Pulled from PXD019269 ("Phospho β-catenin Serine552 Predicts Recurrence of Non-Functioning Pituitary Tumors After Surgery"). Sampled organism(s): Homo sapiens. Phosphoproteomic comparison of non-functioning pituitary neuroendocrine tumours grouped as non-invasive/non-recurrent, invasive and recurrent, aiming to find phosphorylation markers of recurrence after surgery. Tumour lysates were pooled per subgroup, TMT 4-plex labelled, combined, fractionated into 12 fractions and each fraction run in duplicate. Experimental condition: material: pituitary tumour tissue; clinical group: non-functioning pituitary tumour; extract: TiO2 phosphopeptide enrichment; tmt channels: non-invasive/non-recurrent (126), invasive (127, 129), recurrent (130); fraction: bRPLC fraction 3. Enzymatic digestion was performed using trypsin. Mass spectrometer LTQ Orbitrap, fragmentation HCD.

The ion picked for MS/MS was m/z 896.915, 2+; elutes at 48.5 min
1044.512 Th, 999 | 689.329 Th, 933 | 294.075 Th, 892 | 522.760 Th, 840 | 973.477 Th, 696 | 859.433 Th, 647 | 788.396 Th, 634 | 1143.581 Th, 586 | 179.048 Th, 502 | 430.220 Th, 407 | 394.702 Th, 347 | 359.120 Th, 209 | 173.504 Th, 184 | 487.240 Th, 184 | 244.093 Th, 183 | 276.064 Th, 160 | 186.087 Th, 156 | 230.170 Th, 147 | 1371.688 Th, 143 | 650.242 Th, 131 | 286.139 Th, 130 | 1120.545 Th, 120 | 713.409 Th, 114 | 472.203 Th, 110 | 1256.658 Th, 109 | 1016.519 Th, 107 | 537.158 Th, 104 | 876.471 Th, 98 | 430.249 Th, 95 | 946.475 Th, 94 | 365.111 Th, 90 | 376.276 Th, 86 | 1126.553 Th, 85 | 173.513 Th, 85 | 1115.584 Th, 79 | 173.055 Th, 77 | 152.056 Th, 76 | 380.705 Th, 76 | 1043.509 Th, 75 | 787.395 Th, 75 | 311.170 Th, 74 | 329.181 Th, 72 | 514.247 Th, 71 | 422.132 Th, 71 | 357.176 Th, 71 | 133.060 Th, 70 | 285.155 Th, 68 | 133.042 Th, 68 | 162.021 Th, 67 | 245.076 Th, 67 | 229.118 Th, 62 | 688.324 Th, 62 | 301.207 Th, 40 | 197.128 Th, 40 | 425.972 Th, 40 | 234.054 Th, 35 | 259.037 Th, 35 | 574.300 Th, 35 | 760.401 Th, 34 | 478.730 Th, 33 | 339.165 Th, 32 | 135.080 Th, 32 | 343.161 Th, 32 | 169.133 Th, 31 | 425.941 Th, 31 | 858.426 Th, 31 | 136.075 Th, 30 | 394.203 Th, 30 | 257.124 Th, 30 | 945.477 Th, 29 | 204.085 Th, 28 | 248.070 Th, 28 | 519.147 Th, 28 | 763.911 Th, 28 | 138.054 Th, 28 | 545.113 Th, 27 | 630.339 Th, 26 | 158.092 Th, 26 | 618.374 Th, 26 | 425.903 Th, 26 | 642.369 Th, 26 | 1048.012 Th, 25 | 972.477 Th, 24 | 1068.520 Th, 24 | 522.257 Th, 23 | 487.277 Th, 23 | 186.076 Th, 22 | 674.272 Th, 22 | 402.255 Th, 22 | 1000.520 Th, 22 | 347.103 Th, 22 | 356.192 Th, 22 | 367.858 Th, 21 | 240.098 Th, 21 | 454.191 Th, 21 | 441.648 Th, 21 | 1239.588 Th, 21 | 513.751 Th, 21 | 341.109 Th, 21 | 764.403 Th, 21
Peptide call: (+229.16)-AEGSDVANAVLDGADC(+57.02)
Confidence in the match: almost certain
Mods: a TMT 6/10/11-plex tag on the N-terminus and carbamidomethylation on C16 | Molecular formula: C69[13C]4H118N19[15N]O30S | From protein: Pyruvate kinase PKM (PKM, P14618) | Position in protein: 343-358 | Taxon: Homo sapiens | Precursor neutral mass: 1791.815 Da | Termini: one end was not made by the enzyme | Residues the ladder does not order: G3-S4
Peak assignments:
C(cam) immonium 133.042
internal AN-CO 158.092
internal DG 173.055
y(1) 179.048
internal AN 186.087
internal LD 229.118
cleaved tag 230.170
internal DGA 244.093
internal ANA 257.124
y(2)-H2O 276.064
internal VAN 285.155
internal DVA 286.139
y(2) 294.075
b(1) 301.207
y(3)-H2O 347.103
internal VANA 356.192
internal LDGA 357.176
internal DGAD 359.120
y(3) 365.111
a(2) 402.255
y(4) 422.132
b(2) 430.249
y(5)-H2O 519.147
y(5) 537.158
b(4) 574.300
y(6) 650.242
b(5) 689.329
a(6) 760.401
b(6) 788.396
b(7) 859.433
a(8) 945.477
b(8) 973.477
a(9) 1016.519
b(9) 1044.512
a(10) 1115.584
b(10)-NH3 1126.553
b(10) 1143.581
b(11) 1256.658
b(12) 1371.688